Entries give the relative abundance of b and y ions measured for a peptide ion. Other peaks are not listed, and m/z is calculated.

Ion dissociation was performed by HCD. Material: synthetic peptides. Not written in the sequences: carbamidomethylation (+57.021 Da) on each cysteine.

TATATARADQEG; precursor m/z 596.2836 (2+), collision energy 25
173.092|939 = b2
205.082|150 = y2
274.140|390 = b3
333.140|110 = y3
345.177|90 = b4
446.225|70 = b5
494.246|190 = b10^2+
510.241|599 = y10^2+
519.205|80 = y5
558.768|250 = b11^2+
673.363|110 = b7
675.306|120 = y6
744.400|130 = b8
746.343|350 = y7
847.390|659 = y8
859.427|140 = b9
918.428|659 = y9
987.485|360 = b10
1019.475|999 = y10

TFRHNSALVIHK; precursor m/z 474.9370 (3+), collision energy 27
147.113|300 = y1
248.666|30 = y4^2+
249.123|30 = b2
271.645|110 = b4^2+
284.172|310 = y2
305.208|80 = y5^2+
328.667|450 = b5^2+
340.726|30 = y6^2+
372.183|999 = b6^2+
384.242|40 = y7^2+
397.256|230 = y3
405.224|100 = b3
407.701|769 = b7^2+
441.264|110 = y8^2+
464.243|639 = b8^2+
496.324|390 = y4
509.793|40 = y9^2+
513.778|519 = b9^2+
542.283|280 = b4
570.320|150 = b10^2+
587.844|210 = y10^2+
609.408|500 = y5
638.849|160 = b11^2+
656.326|70 = b5
661.378|140 = y11^2+
680.445|330 = y6
743.358|30 = b6
767.477|140 = y7
814.395|120 = b7
881.520|30 = y8
927.480|60 = b8
1026.548|80 = b9
1139.632|170 = b10

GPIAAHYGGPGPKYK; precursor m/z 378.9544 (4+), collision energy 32
147.113|470 = y1
155.081|999 = b2
268.166|300 = b3
310.176|420 = y2
345.203|480 = y6^2+
355.685|40 = b7^2+
368.526|589 = y10^3+
373.713|220 = y7^2+
384.195|240 = b8^2+
392.205|230 = y11^3+
402.224|350 = y8^2+
415.884|470 = y12^3+
438.271|140 = y3
453.579|210 = y13^3+
461.233|70 = b10^2+
483.756|480 = y9^2+
535.324|420 = y4
552.285|509 = y10^2+
587.804|300 = y11^2+
592.345|450 = y5
623.322|669 = y12^2+
689.398|260 = y6
746.420|230 = y7
767.383|40 = b8
803.441|809 = y8
824.405|70 = b9
966.504|589 = y9

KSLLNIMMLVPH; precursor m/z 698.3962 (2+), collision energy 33
156.077|450 = y1
216.134|20 = b2
253.130|999 = y2
329.218|20 = b3
352.198|40 = y3
442.302|30 = b4
466.259|10 = b8^2+
556.345|20 = b5
596.323|10 = y5
669.429|50 = b6
727.363|20 = y6
800.470|50 = b7
931.510|80 = b8
1044.594|100 = b9
1143.663|130 = b10

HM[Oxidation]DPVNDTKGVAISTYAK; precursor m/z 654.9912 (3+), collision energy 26
147.113|237 = y1
218.150|158 = y2
285.102|315 = b2
381.213|79 = y3
400.129|368 = b3
482.261|53 = y4
519.303|342 = y10^2+
556.245|210 = b10^2+
569.293|158 = y5
569.827|815 = y11^2+
596.250|184 = b5
605.780|210 = b11^2+
682.377|131 = y6
684.362|53 = y13^2+
710.293|158 = b6
753.414|421 = y7
782.422|579 = y15^2+
791.880|79 = b15^2+
825.320|605 = b7
839.936|368 = y16^2+
852.483|79 = y8
908.930|131 = b17^2+
909.504|999 = y9
913.454|421 = y17^2+
926.367|342 = b8
1037.599|131 = y10

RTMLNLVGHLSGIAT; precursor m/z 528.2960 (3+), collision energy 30
120.066|440 = y1
191.103|160 = y2
365.207|20 = b6^2+
389.197|20 = b3
502.281|30 = b4
511.782|390 = b9^2+
568.324|260 = b10^2+
611.840|190 = b11^2+
616.324|170 = b5
640.351|999 = b12^2+
696.893|320 = b13^2+
729.408|130 = b6
732.411|180 = b14^2+
828.476|80 = b7
885.497|120 = b8
1022.556|40 = b9

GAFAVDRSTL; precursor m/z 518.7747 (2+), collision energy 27
129.066|60 = b2
132.102|100 = y1
233.150|60 = y2
276.134|539 = b3
320.182|20 = y3
345.693|20 = y6^2+
347.171|350 = b4
359.188|10 = b7^2+
381.211|20 = y7^2+
446.240|100 = b5
453.227|20 = b9^2+
454.745|440 = y8^2+
476.283|60 = y4
490.264|20 = y9^2+
591.310|639 = y5
690.378|999 = y6
717.368|40 = b7
761.415|779 = y7
804.400|60 = b8
905.448|130 = b9
908.484|150 = y8

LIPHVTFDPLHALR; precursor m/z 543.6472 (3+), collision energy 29
175.119|85 = y1
227.175|191 = b2
248.653|383 = y4^2+
288.203|43 = y2
305.195|21 = y5^2+
353.722|999 = y6^2+
359.240|234 = y3
411.235|64 = y7^2+
462.253|64 = b8^2+
484.769|85 = y8^2+
496.299|510 = y4
535.293|191 = y9^2+
584.827|319 = y10^2+
609.383|64 = y5
653.357|149 = y11^2+
701.883|361 = y12^2+
706.436|255 = y6
821.463|64 = y7
923.499|43 = b8
968.531|43 = y8
1069.579|106 = y9
1168.647|64 = y10

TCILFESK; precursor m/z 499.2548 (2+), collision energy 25
147.113|30 = y1
234.145|180 = y2
262.086|639 = b2
363.187|70 = y3
375.170|190 = b3
448.731|140 = y7^2+
488.254|60 = b4
510.256|250 = y4
623.340|549 = y5
635.322|20 = b5
736.424|999 = y6
764.365|20 = b6
896.455|100 = y7

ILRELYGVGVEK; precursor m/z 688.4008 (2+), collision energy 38
147.113|360 = y1
227.175|40 = b2
276.155|250 = y2
375.224|40 = y3
383.277|100 = b3
432.245|160 = y4
512.319|100 = b4
531.314|30 = y5
588.335|60 = y6
625.403|110 = b5
751.398|40 = y7
788.466|110 = b6
845.488|679 = b7
944.556|130 = b8
993.525|20 = y9
1001.578|999 = b9
1100.646|140 = b10
1149.626|20 = y10
1229.689|100 = b11
1262.710|10 = y11

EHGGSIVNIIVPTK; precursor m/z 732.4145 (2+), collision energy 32
147.113|120 = y1
248.160|130 = y2
267.109|360 = b2
324.130|70 = b3
345.213|999 = y3
381.152|20 = b4
397.693|40 = b8^2+
444.282|190 = y4
454.235|50 = b9^2+
468.184|40 = b5
557.366|50 = y5
581.268|50 = b6
667.893|90 = y13^2+
670.450|20 = y6
680.336|70 = b7
784.493|40 = y7
794.379|150 = b8
883.561|50 = y8
907.463|160 = b9
996.645|20 = y9
1020.547|100 = b10
1083.677|20 = y10
1119.616|80 = b11
1140.699|30 = y11
1197.720|160 = y12

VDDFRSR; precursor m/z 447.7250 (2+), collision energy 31
175.119|250 = y1
215.103|50 = b2
262.151|60 = y2
283.164|999 = y4^2+
330.130|30 = b3
340.677|609 = y5^2+
398.191|80 = y6^2+
565.320|20 = y4
633.299|20 = b5
680.347|20 = y5
795.374|10 = y6